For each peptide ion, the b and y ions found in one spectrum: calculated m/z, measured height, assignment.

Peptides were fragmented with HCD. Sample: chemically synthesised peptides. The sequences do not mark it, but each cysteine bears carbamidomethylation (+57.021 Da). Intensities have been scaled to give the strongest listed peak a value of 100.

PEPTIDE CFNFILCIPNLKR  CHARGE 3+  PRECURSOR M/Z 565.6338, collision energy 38
175.119=41 (y1)
303.214=7 (y2)
308.106=8 (b2)
314.200=10 (y5++)
422.149=14 (b3)
507.300=5 (y8++)
530.341=8 (y4)
569.218=21 (b4)
627.394=100 (y5)
682.302=9 (b5)
740.478=14 (y6)
900.508=28 (y7)
1013.592=21 (y8)
1126.677=7 (y9)

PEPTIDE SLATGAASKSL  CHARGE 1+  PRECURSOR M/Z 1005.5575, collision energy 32
201.123=59 (b2)
272.160=36 (b3)
347.229=58 (y3)
434.261=64 (y4)
501.267=64 (b6)
505.298=59 (y5)
572.304=59 (b7)
576.335=35 (y6)
633.357=45 (y7)
734.404=54 (y8)
787.431=34 (b9)
805.441=40 (y9)
874.463=100 (b10)

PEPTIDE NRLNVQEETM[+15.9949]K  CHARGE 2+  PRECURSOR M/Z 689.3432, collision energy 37
147.113=69 (y1)
271.151=29 (b2)
294.148=42 (y2)
299.177=11 (b5++)
363.206=12 (b6++)
384.235=12 (b3)
395.196=28 (y3)
427.728=19 (b7++)
492.249=7 (b8++)
498.278=50 (b4)
524.238=9 (y4)
542.773=8 (b9++)
597.347=68 (b5)
653.281=6 (y5)
725.405=90 (b6)
781.340=4 (y6)
854.448=93 (b7)
983.490=100 (b8)
994.451=2 (y8)
1084.538=43 (b9)
1107.535=2 (y9)
1231.574=5 (b10)

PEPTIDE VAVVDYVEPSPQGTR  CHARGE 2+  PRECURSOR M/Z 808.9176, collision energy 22
171.113=6 (b2)
175.119=2 (y1)
270.181=22 (b3)
276.167=1 (y2)
333.188=3 (y3)
369.250=12 (b4)
484.277=12 (b5)
558.299=8 (y5)
567.283=1 (y10++)
645.331=3 (y6)
647.340=32 (b6)
674.331=5 (y12++)
723.865=6 (y13++)
742.384=100 (y7)
746.408=27 (b7)
759.383=1 (y14++)
871.427=63 (y8)
875.451=33 (b8)
970.495=30 (y9)
972.504=4 (b9)
1059.536=3 (b10)
1133.559=14 (y10)
1248.585=23 (y11)
1284.647=1 (b12)
1347.654=8 (y12)
1446.722=1 (y13)